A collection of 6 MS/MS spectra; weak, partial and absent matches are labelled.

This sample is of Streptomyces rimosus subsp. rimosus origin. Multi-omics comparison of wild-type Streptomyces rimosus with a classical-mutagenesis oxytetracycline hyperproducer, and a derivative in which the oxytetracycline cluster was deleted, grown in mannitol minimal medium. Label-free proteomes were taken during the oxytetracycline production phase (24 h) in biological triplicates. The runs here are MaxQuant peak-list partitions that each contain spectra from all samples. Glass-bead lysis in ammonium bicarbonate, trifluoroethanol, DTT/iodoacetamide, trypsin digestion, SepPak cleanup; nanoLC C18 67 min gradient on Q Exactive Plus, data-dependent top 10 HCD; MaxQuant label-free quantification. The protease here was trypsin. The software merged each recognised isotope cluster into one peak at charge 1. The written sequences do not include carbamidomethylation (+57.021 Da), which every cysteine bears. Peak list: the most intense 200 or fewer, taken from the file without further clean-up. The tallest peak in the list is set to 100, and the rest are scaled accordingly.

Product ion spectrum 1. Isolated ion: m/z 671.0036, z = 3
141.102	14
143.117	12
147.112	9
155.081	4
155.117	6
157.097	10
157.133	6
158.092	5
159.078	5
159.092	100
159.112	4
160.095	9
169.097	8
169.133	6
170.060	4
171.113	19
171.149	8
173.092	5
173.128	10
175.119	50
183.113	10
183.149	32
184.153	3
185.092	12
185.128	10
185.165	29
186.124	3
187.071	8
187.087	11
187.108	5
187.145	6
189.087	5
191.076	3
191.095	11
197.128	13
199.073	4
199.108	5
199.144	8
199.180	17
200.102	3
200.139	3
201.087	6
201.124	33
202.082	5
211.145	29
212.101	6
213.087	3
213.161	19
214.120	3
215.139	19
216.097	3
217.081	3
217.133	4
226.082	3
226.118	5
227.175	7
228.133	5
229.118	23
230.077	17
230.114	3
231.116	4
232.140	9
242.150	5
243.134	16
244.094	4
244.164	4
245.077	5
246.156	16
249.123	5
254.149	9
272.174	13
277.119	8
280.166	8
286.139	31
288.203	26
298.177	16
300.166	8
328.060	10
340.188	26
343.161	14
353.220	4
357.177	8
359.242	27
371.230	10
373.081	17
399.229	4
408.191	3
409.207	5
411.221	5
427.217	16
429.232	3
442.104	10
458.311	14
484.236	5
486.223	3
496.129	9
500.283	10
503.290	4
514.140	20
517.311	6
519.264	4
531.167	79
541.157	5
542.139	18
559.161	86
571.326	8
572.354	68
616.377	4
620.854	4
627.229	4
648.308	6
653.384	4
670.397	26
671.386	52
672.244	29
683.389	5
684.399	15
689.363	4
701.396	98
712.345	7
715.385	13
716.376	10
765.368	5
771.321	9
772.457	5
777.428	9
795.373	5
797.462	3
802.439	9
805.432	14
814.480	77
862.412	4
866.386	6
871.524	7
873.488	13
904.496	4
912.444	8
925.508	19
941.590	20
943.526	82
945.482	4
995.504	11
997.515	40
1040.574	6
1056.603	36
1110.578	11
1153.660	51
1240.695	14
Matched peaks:
  157.097 SP-CO internal
  157.133 LA-CO internal
  158.092 y(1)-NH3
  159.092 imm(W)
  159.112 VS-CO internal
  160.095 imm(W) 13C
  169.097 VS-H2O internal
  175.119 y(1)
  183.149 PL-CO internal
  184.153 PL-CO internal 13C
  185.092 SP internal
  185.128 LA internal
  185.165 LV-CO internal
  186.124 NV-CO internal
  187.108 VS internal
  211.145 PL internal
  213.161 LV internal
  214.120 NV internal
  215.139 LE-CO internal
  216.097 EN-CO internal
  226.082 EN-H2O internal
  243.134 LE internal
  244.094 EN internal
  246.156 y(2)
  280.166 SPL-H2O internal
  298.177 SPL internal
  340.188 PLE internal
  343.161 ENV internal
  357.177 IEN internal
  359.242 y(3)
  373.081 b(3)
  399.229 y(7)-NH3 2+
  427.217 SPLE internal
  458.311 y(4)
  486.223 EIEN internal
  531.167 a(4)
  541.157 b(4)-H2O
  542.139 b(4)-NH3
  559.161 b(4)
  572.354 y(5)
  620.854 y(11) 2+
  683.389 y(6)-H2O
  701.396 y(6)
  771.321 b(6)
  797.462 y(7)-NH3
  814.480 y(7)
  925.508 y(8)-H2O
  943.526 y(8)
  1056.603 y(9)
  1153.660 y(10)
  1240.695 y(11)
Putative IDs: {"CDN[Ammonia-loss]WLVSPLEIENVLAR": 0.75, "anything else": 0.25}

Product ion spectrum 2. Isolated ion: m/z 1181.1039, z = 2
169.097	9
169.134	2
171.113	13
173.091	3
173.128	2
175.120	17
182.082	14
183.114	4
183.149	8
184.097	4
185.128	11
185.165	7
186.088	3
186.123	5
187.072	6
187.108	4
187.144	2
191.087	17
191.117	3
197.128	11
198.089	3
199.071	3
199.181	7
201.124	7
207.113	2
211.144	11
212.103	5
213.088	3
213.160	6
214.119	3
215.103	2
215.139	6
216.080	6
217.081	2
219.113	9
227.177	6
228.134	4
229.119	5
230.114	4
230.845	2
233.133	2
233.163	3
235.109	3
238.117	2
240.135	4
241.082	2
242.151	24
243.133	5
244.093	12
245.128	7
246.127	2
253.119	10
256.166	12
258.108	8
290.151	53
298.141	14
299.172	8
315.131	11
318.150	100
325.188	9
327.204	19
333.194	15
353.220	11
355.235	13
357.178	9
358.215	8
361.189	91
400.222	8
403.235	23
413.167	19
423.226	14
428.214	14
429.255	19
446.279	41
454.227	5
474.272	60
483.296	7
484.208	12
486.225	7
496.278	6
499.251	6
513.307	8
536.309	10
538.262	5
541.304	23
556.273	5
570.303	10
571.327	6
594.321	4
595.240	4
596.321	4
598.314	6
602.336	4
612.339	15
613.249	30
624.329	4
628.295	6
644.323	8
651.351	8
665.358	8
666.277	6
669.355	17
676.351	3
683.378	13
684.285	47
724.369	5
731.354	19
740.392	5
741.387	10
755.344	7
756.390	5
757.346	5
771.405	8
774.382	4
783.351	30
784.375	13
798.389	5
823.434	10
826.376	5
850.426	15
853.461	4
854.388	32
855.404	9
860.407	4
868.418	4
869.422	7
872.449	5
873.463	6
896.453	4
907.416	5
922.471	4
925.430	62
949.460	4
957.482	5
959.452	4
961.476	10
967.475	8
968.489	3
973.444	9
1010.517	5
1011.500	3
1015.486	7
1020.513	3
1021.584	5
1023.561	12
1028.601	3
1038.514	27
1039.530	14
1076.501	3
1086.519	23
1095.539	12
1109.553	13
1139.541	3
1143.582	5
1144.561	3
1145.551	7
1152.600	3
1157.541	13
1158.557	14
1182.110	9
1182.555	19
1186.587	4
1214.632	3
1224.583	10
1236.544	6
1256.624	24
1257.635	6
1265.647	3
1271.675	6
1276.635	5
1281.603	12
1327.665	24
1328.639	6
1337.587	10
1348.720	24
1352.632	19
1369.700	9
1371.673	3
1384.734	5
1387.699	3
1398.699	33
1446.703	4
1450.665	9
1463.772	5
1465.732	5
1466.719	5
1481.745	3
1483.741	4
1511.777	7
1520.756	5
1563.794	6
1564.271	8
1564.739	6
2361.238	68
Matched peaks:
  182.082 y(1)
  235.109 y(2)-H2O
  242.151 AVA internal
  244.093 GEG internal
  253.119 y(2)
  256.166 AAI internal
  258.108 EGA internal
  290.151 b(3)
  298.141 PAE internal
  315.131 GEGA internal
  333.194 a(4)
  353.220 ALPA internal
  355.235 VAAI internal
  357.178 IGEG internal
  361.189 b(4)
  403.235 AFAL internal
  413.167 PAED internal
  423.226 y(4)
  446.279 a(5)
  474.272 b(5)
  484.208 PAEDA internal
  536.309 y(5)
  571.327 b(6)
  613.249 PAEDAE internal
  771.405 b(8)
  850.426 y(9)
  868.418 b(9)-H2O
  1086.519 b(11)
  1139.541 b(12)-H2O
  1157.541 b(12)
  1256.624 b(13)
  1257.635 b(13) 13C
  1327.665 b(14)
  1398.699 b(15)
  1511.777 b(16)
Putative IDs: {"AAFALPAEDAEAVAAIGEGALLGAY": 0.99}

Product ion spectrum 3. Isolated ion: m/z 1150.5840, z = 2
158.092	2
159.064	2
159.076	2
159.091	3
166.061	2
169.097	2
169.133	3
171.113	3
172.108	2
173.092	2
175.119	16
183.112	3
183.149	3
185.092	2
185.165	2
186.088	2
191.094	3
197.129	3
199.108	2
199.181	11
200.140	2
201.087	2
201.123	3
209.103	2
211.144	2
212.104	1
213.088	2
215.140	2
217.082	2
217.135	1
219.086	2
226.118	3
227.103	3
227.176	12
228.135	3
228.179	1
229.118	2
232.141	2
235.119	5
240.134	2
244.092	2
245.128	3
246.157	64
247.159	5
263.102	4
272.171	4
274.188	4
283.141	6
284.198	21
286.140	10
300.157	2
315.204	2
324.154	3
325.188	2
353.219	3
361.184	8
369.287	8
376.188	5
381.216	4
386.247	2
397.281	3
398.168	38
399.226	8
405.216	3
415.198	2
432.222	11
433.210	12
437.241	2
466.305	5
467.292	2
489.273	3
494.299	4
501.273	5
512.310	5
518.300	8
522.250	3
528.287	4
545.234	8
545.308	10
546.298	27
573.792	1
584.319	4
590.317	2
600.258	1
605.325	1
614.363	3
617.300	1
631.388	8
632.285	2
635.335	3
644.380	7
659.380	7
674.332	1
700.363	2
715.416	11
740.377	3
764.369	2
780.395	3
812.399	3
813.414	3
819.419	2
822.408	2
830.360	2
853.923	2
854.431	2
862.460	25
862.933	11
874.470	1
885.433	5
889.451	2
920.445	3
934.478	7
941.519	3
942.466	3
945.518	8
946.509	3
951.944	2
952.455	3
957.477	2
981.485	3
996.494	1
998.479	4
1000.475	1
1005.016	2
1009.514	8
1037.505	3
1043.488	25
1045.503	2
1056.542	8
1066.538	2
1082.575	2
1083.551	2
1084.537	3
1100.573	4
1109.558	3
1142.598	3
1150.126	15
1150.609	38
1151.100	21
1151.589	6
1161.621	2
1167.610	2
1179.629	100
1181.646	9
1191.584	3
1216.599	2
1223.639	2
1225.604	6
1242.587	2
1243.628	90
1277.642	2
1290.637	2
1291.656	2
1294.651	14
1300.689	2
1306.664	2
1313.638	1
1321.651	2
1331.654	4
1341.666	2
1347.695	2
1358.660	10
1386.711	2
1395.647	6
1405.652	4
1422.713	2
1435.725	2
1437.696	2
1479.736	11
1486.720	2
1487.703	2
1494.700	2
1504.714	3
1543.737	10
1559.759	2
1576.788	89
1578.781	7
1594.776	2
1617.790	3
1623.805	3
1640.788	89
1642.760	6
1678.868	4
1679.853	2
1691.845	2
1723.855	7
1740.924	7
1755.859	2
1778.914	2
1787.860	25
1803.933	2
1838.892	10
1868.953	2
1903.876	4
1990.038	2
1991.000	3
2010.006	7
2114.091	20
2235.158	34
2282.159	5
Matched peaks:
  158.092 y(1)-NH3
  175.119 y(1)
  199.181 a(2)
  227.176 b(2)
  228.179 b(2) 13C
  246.157 y(2)
  247.159 y(2) 13C
  283.141 PGQ internal
  284.198 b(3)
  286.140 GID internal
  300.157 IAD internal
  361.184 y(3)
  369.287 a(4)
  376.188 IDF internal
  397.281 b(4)
  398.168 PGQD internal
  399.226 LGID internal
  415.198 y(4)-NH3
  432.222 y(4)
  433.210 GIDF internal
  494.299 b(5)-H2O
  512.310 b(5)
  545.308 y(5)
  573.792 y(10) 2+
  600.258 PHM[Oxidation]FA internal
  631.388 a(6)
  632.285 PGQDPH internal
  644.380 y(6)
  659.380 b(6)
  715.416 y(7)
  885.433 y(16)-H2O 2+
  934.478 b(17) 2+
  941.519 b(9)
  945.518 y(9)-CH4SO
  951.944 y(17) 2+
  1009.514 y(9)
  1056.542 b(10)
  1082.575 y(10)-CH4SO
  1084.537 y(20)-H2O 2+
  1179.629 y(11)-CH4SO
  1243.628 y(11)
  1294.651 y(12)-CH4SO
  1358.660 y(12)
  1422.713 y(13)-CH4SO
  1437.696 b(13)
  1479.736 y(14)-CH4SO
  1486.720 y(13)
  1543.737 y(14)
  1576.788 y(15)-CH4SO
  1640.788 y(15)
  1723.855 y(16)-CH4SO
  1787.860 y(16)
  1838.892 y(17)-CH4SO
Putative IDs: {"LLGIDFPGQDPHM[Oxidation]FAVIADAR selected as M+1": 0.99}

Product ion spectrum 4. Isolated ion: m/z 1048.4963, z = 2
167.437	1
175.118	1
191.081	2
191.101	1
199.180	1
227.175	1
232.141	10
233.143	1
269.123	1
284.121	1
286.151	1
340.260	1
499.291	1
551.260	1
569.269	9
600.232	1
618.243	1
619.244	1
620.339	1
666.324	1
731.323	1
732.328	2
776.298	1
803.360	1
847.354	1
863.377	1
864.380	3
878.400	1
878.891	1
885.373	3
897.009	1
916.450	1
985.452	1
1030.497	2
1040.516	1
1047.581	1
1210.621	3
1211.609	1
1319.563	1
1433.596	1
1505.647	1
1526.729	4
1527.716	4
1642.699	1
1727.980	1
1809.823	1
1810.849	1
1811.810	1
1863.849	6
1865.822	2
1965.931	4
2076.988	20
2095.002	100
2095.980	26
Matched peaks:
  175.118 y(1)
  232.141 y(2)
  233.143 y(2) 13C
  269.123 b(2)-NH3
  286.151 b(2)
  551.260 b(5)-H2O
  569.269 b(5)
  885.373 b(9)
  1210.621 y(14)
  1526.729 y(18)
  1863.849 b(21)
  1965.931 y(22)
Putative IDs: {"ERPADGSGDLLGGGSPAGPGDGR selected as M+1": 0.90}

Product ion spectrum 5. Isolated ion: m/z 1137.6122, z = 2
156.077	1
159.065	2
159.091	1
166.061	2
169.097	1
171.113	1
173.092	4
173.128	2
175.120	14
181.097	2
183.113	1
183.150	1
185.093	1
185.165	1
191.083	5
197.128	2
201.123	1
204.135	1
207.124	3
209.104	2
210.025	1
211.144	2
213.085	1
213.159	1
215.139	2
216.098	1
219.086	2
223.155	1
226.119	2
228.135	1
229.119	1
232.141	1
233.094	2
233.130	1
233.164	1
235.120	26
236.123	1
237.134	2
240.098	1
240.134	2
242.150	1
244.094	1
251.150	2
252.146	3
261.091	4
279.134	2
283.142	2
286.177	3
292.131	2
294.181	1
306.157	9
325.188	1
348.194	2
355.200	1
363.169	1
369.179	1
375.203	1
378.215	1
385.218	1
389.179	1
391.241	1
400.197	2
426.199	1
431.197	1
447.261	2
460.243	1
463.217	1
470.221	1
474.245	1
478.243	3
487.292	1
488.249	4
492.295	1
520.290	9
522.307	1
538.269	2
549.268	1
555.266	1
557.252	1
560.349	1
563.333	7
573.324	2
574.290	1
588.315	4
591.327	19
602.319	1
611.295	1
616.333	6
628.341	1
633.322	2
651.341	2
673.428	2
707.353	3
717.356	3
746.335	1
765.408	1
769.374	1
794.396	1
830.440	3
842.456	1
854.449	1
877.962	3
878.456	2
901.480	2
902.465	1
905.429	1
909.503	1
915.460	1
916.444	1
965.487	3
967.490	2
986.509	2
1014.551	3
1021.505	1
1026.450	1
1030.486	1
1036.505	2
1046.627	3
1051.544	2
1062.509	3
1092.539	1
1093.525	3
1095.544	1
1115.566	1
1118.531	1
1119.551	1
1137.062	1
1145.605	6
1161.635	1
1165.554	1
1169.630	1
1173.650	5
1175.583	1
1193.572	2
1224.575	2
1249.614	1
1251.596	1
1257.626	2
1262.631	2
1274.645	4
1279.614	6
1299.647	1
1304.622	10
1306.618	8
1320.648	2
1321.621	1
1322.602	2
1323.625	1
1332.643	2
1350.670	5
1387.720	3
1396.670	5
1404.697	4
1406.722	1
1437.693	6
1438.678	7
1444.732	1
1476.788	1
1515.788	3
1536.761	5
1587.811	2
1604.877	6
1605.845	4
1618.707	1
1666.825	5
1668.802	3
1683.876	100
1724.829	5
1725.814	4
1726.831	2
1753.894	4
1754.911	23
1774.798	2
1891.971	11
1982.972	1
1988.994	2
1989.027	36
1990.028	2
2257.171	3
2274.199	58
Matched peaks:
  169.097 AP internal
  171.113 AV internal
  173.092 b(2)
  175.120 y(1)
  183.150 LP-CO internal
  207.124 PH-CO internal
  209.104 HA internal
  211.144 LP internal
  233.094 EM-CO internal
  235.120 PH internal
  236.123 PH internal 13C
  240.134 APA internal
  242.150 QL internal
  261.091 EM internal
  286.177 b(3)
  306.157 PHA internal
  474.245 PHAPA internal
  492.295 a(5)
  520.290 b(5)
  563.333 a(6)
  573.324 b(6)-H2O
  588.315 y(5)
  591.327 b(6)
  717.356 y(6)
  830.440 y(7)
  877.962 y(16) 2+
  901.480 y(8)
  986.509 y(18)-NH3 2+
  1014.551 y(9)
  1145.605 y(10)
  1257.626 y(11)-NH3
  1274.645 y(11)
  1387.720 y(12)
  1515.788 y(13)
  1683.876 y(15)
  1754.911 y(16)
  1891.971 y(17)
  1989.027 y(18)
  1990.028 y(18) 13C
  2274.199 precursor
Putative IDs: {"TALPHAPAQLEMLALEQAVDR": 0.90}

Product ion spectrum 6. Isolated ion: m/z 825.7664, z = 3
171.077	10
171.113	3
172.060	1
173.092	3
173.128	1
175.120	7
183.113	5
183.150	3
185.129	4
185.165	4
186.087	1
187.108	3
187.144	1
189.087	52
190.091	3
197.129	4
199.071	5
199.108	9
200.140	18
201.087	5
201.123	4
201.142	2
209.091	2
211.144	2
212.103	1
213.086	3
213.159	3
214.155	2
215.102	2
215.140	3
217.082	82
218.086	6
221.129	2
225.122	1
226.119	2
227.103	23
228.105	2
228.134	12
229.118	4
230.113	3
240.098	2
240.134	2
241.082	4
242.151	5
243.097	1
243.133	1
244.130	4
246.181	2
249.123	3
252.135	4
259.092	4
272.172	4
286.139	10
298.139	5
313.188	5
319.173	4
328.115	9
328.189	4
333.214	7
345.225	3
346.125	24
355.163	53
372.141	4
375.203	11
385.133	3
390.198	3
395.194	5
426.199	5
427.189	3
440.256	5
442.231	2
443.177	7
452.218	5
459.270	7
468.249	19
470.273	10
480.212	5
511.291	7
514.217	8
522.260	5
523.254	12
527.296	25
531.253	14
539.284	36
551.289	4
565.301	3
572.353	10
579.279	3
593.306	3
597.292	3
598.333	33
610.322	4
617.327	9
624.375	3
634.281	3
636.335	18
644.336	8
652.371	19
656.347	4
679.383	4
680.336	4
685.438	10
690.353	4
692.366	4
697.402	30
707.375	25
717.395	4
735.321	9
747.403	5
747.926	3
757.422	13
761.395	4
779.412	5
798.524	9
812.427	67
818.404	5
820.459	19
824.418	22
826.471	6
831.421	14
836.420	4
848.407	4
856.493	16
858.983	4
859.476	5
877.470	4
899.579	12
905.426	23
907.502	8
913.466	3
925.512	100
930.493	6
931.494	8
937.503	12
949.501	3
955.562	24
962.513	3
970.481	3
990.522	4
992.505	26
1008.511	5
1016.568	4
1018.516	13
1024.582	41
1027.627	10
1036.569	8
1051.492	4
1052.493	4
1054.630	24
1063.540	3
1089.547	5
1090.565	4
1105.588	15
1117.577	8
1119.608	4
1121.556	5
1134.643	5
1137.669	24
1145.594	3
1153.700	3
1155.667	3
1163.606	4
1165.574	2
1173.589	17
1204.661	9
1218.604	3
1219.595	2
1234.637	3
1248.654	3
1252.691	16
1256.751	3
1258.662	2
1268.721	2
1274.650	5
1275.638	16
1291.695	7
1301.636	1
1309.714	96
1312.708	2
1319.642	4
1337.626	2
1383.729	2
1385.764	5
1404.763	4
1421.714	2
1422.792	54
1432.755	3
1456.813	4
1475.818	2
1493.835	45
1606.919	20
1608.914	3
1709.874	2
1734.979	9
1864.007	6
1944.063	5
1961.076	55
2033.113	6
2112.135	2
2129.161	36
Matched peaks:
  171.113 IG internal
  185.129 LA internal
  185.165 LV-CO internal
  187.108 SV internal
  189.087 a(2)
  190.091 a(2) 13C
  199.071 b(2)-H2O
  199.108 EP-CO internal
  201.123 DL-CO internal
  209.091 EP-H2O internal
  213.159 LV internal
  214.155 QL-CO internal
  215.102 DV internal
  217.082 b(2)
  218.086 b(2) 13C
  227.103 EP internal
  228.105 EP internal 13C
  228.134 VAG internal
  229.118 DL internal
  241.082 EE-H2O internal
  242.151 QL internal
  246.181 y(2)
  259.092 EE internal
  286.139 IGD internal
  298.139 EPA internal
  313.188 QLA internal
  328.115 b(3)-H2O
  328.189 DLV internal
  333.214 y(3)
  346.125 b(3)
  355.163 PEQ internal
  395.194 EPAP internal
  426.199 APEQ internal
  442.231 EQLA internal
  443.177 b(4)
  468.249 PEQL internal
  470.273 y(4)
  514.217 b(5)
  523.254 PAPEQ internal
  527.296 y(5)
  539.284 PEQLA internal
  598.333 y(6)
  636.335 PAPEQL internal
  652.371 PEQLAI internal
  679.383 y(7)-H2O
  697.402 y(7)
  812.427 y(8)
  858.983 y(17)-H2O 2+
  907.502 y(9)-H2O
  925.512 y(9)
  1016.568 y(20) 2+
  1024.582 y(10)
  1052.493 b(10)
  1137.669 y(11)
  1165.574 b(11)
  1252.691 y(12)
  1291.695 y(13)-H2O
  1309.714 y(13)
  1337.626 b(13)
  1422.792 y(14)
  1475.818 y(15)-H2O
  1493.835 y(15)
  1606.919 y(16)
  1734.979 y(17)
  1864.007 y(18)
  1944.063 y(19)-NH3
  1961.076 y(19)
  2112.135 y(21)-NH3
  2129.161 y(21)
Putative IDs: {"SEEPAPEQLAIGDLVIDVAGHSVK selected as M+1": 0.99}